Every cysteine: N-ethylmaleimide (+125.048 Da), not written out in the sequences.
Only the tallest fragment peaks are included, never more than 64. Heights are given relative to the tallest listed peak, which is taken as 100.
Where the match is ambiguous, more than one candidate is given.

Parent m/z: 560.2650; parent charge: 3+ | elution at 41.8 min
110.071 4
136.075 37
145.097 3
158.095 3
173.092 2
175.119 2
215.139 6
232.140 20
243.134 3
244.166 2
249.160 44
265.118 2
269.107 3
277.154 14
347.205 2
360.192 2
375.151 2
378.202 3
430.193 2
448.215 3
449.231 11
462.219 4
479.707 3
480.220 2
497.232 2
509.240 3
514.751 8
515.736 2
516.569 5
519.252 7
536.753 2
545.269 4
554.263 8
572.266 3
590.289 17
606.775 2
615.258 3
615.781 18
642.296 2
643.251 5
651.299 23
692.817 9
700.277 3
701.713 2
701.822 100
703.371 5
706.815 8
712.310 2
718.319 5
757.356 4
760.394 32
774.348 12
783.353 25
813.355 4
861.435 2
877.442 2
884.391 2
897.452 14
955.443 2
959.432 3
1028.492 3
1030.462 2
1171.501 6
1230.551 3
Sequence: LYTASDMHGIAATDGR
Posterior probability: 0.99
Alternatives: none in contention
Monoisotopic mass: 1677.7781 Da; Bonds covered: 14 of 15; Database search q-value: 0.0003
Fragment ions:
110.071 4 Imm-H
136.075 37 Imm-Y
145.097 3 internal TA-CO
158.095 3 y1-NH3
173.092 2 internal TA
175.119 2 y1
215.139 6 unknown
232.140 20 y2
243.134 3 unknown
244.166 2 unknown
249.160 44 a2
265.118 2 internal YT
269.107 3 internal MH
277.154 14 b2
347.205 2 unknown
360.192 2 b3-H2O
375.151 2 internal TASD
378.202 3 b3
430.193 2 unknown
448.215 3 y4
449.231 11 unknown
462.219 4 unknown
479.707 3 b9-H2O(2+)
480.220 2 unknown
497.232 2 unknown
509.240 3 unknown
514.751 8 y10(2+)
515.736 2 unknown
516.569 5 unknown
519.252 7 y5
536.753 2 unknown
545.269 4 unknown
554.263 8 p-H2O(3+)
572.266 3 y11(2+)
590.289 17 y6
606.775 2 y12-H2O(2+)
615.258 3 unknown
615.781 18 y12(2+)
642.296 2 y13-H2O(2+)
643.251 5 unknown
651.299 23 b6
692.817 9 y14-H2O(2+)
700.277 3 unknown
701.713 2 unknown
701.822 100 y14(2+)
703.371 5 y7
706.815 8 unknown
712.310 2 unknown
718.319 5 unknown
757.356 4 unknown
760.394 32 y8
774.348 12 y15-H2O(2+)
783.353 25 y15(2+)
813.355 4 unknown
861.435 2 unknown
877.442 2 unknown
884.391 2 unknown
897.452 14 y9
955.443 2 unknown
959.432 3 unknown
1028.492 3 y10
1030.462 2 unknown
1171.501 6 unknown
1230.551 3 y12

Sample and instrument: Species listed for the study: Yarrowia lipolytica and Rhodotorula toruloides. Conditions of this sample: strain: IFO0880; material: cells; method: label-free data-dependent acquisition, Orbitrap Fusion Lumos. The digesting enzyme was trypsin. The fragments were produced by HCD.